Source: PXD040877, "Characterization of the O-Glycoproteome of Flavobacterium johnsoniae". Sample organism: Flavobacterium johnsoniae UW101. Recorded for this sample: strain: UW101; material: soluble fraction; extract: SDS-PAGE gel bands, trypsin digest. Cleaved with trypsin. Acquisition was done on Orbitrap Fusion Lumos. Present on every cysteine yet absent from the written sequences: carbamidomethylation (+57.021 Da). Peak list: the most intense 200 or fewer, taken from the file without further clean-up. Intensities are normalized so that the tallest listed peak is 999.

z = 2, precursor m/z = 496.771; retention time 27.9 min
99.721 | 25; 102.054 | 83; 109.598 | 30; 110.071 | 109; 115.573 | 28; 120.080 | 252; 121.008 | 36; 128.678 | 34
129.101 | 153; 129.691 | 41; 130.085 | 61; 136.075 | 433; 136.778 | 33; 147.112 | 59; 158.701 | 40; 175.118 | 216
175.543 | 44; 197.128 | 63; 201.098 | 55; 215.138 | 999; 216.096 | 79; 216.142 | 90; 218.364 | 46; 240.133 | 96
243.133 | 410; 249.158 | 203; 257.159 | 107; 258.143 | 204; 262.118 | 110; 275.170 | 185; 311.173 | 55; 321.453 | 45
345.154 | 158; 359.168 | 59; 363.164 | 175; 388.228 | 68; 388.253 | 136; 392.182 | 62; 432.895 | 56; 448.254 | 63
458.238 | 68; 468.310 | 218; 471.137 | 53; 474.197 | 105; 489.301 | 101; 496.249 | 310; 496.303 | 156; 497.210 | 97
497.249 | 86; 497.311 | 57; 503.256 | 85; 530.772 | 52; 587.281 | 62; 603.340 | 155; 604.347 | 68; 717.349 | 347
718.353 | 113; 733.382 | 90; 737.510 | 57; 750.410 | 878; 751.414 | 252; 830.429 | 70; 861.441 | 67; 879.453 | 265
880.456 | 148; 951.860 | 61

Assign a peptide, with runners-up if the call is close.
1. LEFNTIQK 99%

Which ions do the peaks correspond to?
102.05 immonium E, 120.08 immonium F, 129.10 y1-H2O, 130.09 y1-NH3, 147.11 y1, 215.14 a2, 216.10 int. NT, 216.14 a2 M+1, 243.13 b2, 257.16 y2-H2O, 258.14 y2-NH3, 262.12 int. FN, 275.17 y2, 345.15 int. FNT-H2O, 363.16 int. FNT, 388.25 y3, 489.30 y4, 587.28 b5-H2O, 603.34 y5, 604.35 y5 M+1, 733.38 y6-NH3, 750.41 y6, 751.41 y6 M+1, 861.44 y7-H2O, 879.45 y7, 880.46 y7 M+1

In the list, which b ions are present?
b2.

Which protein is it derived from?
ATPase involved in DNA repair (Fjoh_4740, A5FAN4), residues 541 to 548.

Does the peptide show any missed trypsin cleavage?
No site was missed.

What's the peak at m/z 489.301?
m/z 489.301 is assigned as y4, that is, the last 4 residues (TIQK), charge 1+.